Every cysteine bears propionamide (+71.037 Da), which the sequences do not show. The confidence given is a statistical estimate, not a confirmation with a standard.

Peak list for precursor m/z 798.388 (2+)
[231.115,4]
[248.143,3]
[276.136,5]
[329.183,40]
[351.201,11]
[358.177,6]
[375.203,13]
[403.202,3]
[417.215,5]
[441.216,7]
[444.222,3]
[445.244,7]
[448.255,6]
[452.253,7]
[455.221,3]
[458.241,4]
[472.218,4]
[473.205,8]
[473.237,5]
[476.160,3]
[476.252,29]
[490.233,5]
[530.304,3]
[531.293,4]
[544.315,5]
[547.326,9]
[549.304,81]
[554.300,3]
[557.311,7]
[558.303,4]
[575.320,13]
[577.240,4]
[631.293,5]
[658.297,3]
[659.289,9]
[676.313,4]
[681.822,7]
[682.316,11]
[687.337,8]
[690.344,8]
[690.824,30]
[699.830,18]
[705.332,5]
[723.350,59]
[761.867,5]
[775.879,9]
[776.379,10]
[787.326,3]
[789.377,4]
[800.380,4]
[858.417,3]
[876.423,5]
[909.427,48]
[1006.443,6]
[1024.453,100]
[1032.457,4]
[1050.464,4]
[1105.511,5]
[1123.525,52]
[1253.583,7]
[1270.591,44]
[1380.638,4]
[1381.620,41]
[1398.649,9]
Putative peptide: no confident match
Measured neutral mass: 1594.761 Da

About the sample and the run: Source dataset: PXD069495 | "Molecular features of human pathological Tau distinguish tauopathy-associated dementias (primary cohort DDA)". Sampled organism(s): Homo sapiens. Conditions of this sample: material: cerebral cortex; clinical group: chronic traumatic encephalopathy; extract: sarkosyl-insoluble fraction. Protease: trypsin. The data come from timsTOF Pro.